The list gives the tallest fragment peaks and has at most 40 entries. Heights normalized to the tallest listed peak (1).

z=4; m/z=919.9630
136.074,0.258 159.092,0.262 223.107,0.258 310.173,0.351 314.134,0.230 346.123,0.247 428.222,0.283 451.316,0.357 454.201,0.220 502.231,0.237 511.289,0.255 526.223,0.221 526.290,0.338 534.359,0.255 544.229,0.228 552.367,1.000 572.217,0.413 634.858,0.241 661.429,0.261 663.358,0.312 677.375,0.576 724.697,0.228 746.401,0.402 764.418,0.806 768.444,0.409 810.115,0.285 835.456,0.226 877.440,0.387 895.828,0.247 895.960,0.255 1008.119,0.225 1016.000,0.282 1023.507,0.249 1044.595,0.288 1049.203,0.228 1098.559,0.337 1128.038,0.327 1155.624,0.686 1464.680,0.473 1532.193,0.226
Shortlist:
* [TMTpro]-EQTTPSEEEQPISVNAC[Carbamidomethyl]LIDISYSETK[TMTpro] - 60%
* something else - 40%
Peaks accounted for:
136.074	immonium Y
314.134	int(PSE)
346.123	int(SEE)
451.316	y_1
502.231	int(C[Carbamidomethyl]LID)
511.289	int(PISVN)
534.359	y_2-H2O
552.367	y_2
572.217	int(PSEEE)
663.358	b_3
746.401	b_4-H2O
764.418	b_4
768.444	y_4

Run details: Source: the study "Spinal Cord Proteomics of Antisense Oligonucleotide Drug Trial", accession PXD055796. Organism of origin: Homo sapiens. The sample: run type: fraction series; material: spinal cord tissue; extract: high-pH reversed-phase peptide fraction; fraction: 56. The sample was digested using trypsin. Acquisition: HCD on Orbitrap Astral.